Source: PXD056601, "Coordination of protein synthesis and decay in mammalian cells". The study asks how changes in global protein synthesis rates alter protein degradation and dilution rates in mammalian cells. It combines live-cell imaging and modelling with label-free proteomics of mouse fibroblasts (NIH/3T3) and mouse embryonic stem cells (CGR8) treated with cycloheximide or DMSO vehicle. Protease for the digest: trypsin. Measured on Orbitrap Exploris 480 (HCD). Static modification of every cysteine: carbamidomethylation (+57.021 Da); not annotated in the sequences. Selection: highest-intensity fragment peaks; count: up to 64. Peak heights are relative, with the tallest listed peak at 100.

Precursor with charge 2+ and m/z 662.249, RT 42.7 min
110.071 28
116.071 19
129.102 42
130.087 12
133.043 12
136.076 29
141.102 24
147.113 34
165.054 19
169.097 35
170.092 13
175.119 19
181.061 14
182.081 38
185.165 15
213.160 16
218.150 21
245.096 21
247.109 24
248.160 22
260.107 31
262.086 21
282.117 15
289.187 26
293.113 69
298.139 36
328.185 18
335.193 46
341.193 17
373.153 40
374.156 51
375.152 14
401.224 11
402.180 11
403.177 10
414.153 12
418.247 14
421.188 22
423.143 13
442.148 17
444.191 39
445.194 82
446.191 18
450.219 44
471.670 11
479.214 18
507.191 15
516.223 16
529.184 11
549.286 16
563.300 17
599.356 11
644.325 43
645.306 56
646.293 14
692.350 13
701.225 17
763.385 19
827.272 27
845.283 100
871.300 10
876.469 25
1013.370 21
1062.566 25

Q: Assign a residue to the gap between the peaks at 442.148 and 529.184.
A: The spacing of 87.036 matches serine (S), whose residue mass is 87.032.

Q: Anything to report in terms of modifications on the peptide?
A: No, there is none to report.

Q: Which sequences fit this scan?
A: GSHCSGSGDPAEY (confident)

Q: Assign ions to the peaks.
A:
110.071  immonium H
133.043  immonium C(cam)
136.076  immonium Y
182.081  y1
282.117  b3
293.113  y2-H2O
298.139  int(PAE)
414.153  a4
423.143  b9^2
442.148  b4
471.670  b10^2
479.214  y4
507.191  b11^2
529.184  b5
827.272  b9-H2O
845.283  b9
1013.370  b11

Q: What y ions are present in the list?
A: y1 and y4.

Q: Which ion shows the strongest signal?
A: m/z 845.283: b9, the first 9 residues (GSHCSGSGD), charge 1+.